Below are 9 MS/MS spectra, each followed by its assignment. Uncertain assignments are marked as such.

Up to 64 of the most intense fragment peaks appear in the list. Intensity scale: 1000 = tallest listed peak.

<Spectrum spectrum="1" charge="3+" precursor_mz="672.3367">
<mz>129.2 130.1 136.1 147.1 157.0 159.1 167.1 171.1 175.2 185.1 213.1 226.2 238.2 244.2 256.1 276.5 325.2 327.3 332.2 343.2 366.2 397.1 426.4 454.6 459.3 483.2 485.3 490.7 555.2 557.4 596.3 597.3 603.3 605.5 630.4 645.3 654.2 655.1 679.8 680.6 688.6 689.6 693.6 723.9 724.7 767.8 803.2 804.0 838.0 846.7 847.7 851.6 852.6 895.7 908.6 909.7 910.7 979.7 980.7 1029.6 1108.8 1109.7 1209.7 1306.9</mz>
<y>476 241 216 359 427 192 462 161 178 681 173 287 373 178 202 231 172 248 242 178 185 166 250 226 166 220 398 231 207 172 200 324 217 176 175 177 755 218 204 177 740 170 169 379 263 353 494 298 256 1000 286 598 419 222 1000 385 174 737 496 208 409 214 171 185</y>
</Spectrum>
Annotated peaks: y1+ +K = 147.1, y4+ +PQI = 485.3, y7+ +PLR = 851.6, y7++ = 426.4, y8+ +G = 908.6, y9+ +A = 979.7, y10+ +E = 1108.8, y10++ = 555.2, y11+ +T = 1209.7, y11++ = 605.5, y12+ +P = 1306.9, y12++ = 654.2, y17++ = 895.7, b2+ +GA = 129.2, b3+ +P = 226.2, y13-H3PO4++ = 688.6, y15-H3PO4++ = 767.8, y16-H3PO4++ = 803.2, y17-H3PO4++ = 846.7, b5-H2O+ = 366.2, y7+ isotope = 852.6, y8+ isotope = 909.7, y9+ isotope = 980.7, y10+ isotope = 1109.7
ID: GAPSASAS(ph)PTEAGPLRPQIK (0.98)

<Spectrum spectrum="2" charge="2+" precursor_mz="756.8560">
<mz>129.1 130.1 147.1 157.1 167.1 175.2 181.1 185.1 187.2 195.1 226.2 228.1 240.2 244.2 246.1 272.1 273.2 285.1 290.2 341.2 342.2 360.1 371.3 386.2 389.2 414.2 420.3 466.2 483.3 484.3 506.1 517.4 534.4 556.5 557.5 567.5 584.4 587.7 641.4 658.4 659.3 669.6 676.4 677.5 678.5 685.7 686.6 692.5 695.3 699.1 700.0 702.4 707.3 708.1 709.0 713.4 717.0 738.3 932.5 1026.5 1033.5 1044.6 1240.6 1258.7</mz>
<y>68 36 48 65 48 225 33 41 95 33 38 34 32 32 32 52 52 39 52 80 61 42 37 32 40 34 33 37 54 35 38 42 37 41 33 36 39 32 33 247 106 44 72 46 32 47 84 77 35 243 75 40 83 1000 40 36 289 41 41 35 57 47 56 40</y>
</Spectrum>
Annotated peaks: y1+ +R = 175.2, y2+ +D = 290.2, y3+ +V = 389.2, y6+ +TLV = 702.4, y8+ +TE = 932.5, b2+ +RQ = 285.1, b3+ +E = 414.2, y1-H2O+ = 157.1, y2-H2O+ = 272.1, y3-H2O+ = 371.3, y11-H3PO4+ = 1258.7, b4-H3PO4+ = 483.3, b6-H3PO4+ = 713.4, b9-H3PO4+ = 1026.5, b11-H3PO4+ = 1240.6, a1+ = 129.1, a3+ = 386.2, parent-H3PO4++ = 708.1
ID: RQES(ph)TETLVVDR (0.90); or RQEST(ph)ETLVVDR (0.05)
Positional isomers that this scan does not fully resolve.

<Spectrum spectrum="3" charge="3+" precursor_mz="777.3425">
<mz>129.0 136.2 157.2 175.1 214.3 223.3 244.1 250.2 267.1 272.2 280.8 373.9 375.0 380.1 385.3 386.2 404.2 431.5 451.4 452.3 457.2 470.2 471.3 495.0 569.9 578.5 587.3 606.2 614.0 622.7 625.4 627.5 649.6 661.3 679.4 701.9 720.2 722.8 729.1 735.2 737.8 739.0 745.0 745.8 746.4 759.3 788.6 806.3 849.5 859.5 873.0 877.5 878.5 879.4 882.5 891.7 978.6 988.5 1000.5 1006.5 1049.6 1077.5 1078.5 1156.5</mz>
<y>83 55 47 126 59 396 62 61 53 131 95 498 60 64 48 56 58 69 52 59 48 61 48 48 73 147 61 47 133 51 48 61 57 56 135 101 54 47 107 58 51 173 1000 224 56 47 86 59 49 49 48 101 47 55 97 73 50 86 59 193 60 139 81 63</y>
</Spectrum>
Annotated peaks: y1+ +R = 175.1, y4++ +GGR = 223.3, y5++ +D = 280.8, y7+ +GE = 746.4, y7++ = 373.9, y11+ = 1156.5, y12++ +P = 627.5, y18++ = 882.5, b4+ = 470.2, b8+ = 806.3, b9+ +A = 877.5, b10+ +E = 1006.5, b11+ +A = 1077.5, y13-H3PO4++ = 614.0, y22-H3PO4+++ = 701.9, b4-H2O+ = 452.3, b9-H2O+ = 859.5, b10-H2O+ = 988.5, y12-H3PO4++ or y11++ = 578.5, parent-H3PO4+++ = 745.0, b9+ isotope = 878.5
ID: ESPRPPAAAEAPAGS(ph)DGEDGGRR (0.99)

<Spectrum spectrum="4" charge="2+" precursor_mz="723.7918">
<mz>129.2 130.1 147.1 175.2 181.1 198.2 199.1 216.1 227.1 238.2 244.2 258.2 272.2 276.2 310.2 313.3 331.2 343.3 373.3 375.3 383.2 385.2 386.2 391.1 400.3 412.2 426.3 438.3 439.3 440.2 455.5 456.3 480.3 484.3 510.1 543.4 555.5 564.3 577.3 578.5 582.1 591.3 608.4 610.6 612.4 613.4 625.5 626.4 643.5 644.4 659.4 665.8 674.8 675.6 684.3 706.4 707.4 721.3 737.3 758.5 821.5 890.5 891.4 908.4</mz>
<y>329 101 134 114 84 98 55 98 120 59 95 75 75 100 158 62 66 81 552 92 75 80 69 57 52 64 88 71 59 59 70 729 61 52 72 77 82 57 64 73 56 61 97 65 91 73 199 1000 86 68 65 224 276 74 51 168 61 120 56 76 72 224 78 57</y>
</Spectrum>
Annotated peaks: y1+ +R = 175.2, y2+ +T = 276.2, y3+ +V = 375.3, y6+ +SED = 706.4, y7+ +D = 821.5, y12++ = 659.4, b3+ +EGG = 244.2, b4+ +S = 331.2, b6+ +KS(ph) = 626.4, y2-H2O+ = 258.2, y8-H3PO4+ = 890.5, b3-NH3+ = 227.1, b4-H2O+ = 313.3, a3+ = 216.1, parent-H3PO4++ = 674.8, y6+ isotope = 707.4, y8-H3PO4+ isotope = 891.4
ID: EGGSKS(ph)DSEDVTR (0.60); or EGGS(ph)KSDSEDVTR (0.40)
Positional isomers that this scan does not fully resolve.

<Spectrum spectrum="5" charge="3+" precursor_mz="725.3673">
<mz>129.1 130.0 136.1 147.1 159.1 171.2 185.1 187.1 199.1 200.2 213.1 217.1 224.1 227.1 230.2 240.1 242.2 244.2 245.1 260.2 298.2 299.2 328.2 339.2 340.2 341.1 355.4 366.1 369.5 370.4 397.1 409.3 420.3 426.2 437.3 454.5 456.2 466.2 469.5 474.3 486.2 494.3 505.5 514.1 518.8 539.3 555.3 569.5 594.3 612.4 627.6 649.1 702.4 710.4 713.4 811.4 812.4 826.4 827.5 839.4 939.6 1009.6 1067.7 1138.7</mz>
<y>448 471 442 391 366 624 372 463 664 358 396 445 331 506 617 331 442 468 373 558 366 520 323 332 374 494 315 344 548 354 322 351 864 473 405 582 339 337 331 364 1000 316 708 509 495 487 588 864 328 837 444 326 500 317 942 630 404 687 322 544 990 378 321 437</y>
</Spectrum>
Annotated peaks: y1+ +K = 147.1, y2+ +L = 260.2, y4+ +PE = 486.2, y6+ +GS(ph) = 710.4, y7+ +T = 811.4, b2+ +TP = 199.1, b4+ +FQ = 474.3, b6+ +VE = 702.4, b7+ +H = 839.4, b7++ = 420.3, b9+ +VA = 1009.6, b9++ = 505.5, b10++ +Q = 569.5, y1-H2O+ = 129.1, y2-H2O+ = 242.2, y6-H3PO4+ = 612.4, y7-H3PO4+ = 713.4, y8-H3PO4+ = 826.4, a2+ = 171.2, y5-H3PO4+ or b5-H2O+ = 555.3, y7+ isotope = 812.4, y8-H3PO4+ isotope = 827.5
ID: TPFQVEHVAQLLTGS(ph)PELK (0.99)

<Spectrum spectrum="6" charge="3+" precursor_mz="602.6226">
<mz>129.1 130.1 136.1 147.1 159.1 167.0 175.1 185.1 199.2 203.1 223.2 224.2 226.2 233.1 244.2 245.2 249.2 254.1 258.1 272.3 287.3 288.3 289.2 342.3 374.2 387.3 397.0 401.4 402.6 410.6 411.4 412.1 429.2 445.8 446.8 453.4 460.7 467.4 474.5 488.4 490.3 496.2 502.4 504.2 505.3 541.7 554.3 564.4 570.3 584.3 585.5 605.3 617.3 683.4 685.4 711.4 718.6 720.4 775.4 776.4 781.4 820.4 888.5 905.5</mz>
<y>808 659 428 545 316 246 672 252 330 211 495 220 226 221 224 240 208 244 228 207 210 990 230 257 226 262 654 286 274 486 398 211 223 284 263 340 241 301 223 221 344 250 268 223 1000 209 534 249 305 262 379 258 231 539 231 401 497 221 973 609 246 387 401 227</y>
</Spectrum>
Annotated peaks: y1+ +R = 175.1, y2+ +L = 288.3, y4+ +SD = 490.3, y5+ +D = 605.3, y6+ +L = 718.6, y7+ +G = 775.4, y8+ +I = 888.5, b6+ = 781.4, b5-H3PO4+ = 554.3, b6-H3PO4+ = 683.4, b6-H3PO4++ = 342.3, b7-H3PO4+ = 820.4, b4-H3PO4+ or b8-H3PO4++ = 467.4, parent-H3PO4+++ = 570.3, y7+ isotope = 776.4
ID: LRQS(ph)SEHIGLDSDLR (0.55); or LRQSS(ph)EHIGLDSDLR (0.40)
Positional isomers that this scan does not fully resolve.

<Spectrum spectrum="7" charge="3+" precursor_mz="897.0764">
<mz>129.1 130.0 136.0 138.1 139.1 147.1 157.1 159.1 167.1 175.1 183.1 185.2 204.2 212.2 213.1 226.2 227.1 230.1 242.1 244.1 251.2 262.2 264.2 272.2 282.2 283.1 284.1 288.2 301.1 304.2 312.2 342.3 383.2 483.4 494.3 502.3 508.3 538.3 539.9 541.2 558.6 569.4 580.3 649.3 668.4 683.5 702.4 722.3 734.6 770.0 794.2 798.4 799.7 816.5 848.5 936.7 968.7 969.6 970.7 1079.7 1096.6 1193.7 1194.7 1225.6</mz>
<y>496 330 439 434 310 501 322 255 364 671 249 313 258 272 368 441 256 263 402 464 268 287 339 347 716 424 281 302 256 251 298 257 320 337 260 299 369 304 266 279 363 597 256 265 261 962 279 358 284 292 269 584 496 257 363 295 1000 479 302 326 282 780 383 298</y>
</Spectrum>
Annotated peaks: no assignments
ID: no peptide assigned

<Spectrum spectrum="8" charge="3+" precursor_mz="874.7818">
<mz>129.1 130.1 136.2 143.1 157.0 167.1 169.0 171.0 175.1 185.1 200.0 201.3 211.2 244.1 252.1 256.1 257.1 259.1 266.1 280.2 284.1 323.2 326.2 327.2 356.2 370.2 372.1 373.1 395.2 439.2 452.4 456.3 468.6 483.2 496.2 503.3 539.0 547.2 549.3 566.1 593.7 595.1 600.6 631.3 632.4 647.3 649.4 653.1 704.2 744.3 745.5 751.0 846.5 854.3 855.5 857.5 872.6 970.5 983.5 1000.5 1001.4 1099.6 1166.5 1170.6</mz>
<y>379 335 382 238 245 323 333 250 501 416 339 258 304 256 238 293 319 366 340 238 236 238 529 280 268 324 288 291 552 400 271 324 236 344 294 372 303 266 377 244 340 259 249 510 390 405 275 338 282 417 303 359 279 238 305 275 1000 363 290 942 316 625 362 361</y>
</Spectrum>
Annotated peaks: y1+ +R = 175.1, y4+ +AQE = 503.3, y4++ = 252.1, y5+ +Q = 631.3, y7+ +QL = 872.6, y8+ +Q = 1000.5, y9+ +V = 1099.6, y10+ +A = 1170.6, b6+ = 647.3, b8+ +PL = 857.5, b9+ +L = 970.5, y8-NH3+ = 983.5, b6-H3PO4+ = 549.3, b7+ or y6+ = 744.3, y8+ isotope = 1001.4
ID: GPS(ph)PLDPLLPSVAQAVQQLQAQER (0.95); or GPSPLDPLLPS(ph)VAQAVQQLQAQER (0.05)
Positional isomers that this scan does not fully resolve.

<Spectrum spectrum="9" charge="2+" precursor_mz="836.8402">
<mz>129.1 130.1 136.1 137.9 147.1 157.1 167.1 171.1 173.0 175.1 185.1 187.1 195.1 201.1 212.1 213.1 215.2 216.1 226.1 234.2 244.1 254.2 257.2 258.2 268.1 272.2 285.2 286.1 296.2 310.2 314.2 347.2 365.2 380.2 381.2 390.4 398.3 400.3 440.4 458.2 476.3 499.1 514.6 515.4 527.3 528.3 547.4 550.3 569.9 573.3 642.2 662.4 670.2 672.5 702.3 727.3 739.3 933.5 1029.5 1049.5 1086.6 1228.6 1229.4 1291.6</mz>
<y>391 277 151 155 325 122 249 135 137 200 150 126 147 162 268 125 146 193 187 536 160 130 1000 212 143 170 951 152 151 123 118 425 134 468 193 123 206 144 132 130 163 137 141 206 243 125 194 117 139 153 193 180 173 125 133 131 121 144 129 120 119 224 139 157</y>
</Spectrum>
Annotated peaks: y1+ +K = 147.1, y2+ +S = 234.2, y3+ +L = 347.2, y4+ +E = 476.3, y5+ +A = 547.4, y6+ +D = 662.4, b2+ +HF = 285.2, b3+ +L = 398.3, b4+ +E = 527.3, b5+ +D = 642.2, y1-H2O+ = 129.1, y2-H2O+ = 216.1, y9-H3PO4+ = 933.5, b10-H3PO4++ = 550.3, b11-H3PO4+ = 1228.6, a2+ = 257.2, b3-H2O+ or y7-H2O++ = 380.2, b11-H3PO4+ isotope = 1229.4
ID: HFLEDSS(ph)DDAELSK (0.50); or HFLEDS(ph)SDDAELSK (0.50)
Positional isomers that this scan does not fully resolve.

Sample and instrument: Species: Mus musculus. The peptides were measured on Orbitrap Fusion Lumos. Expect fragment mass errors of up to 0.5 m/z.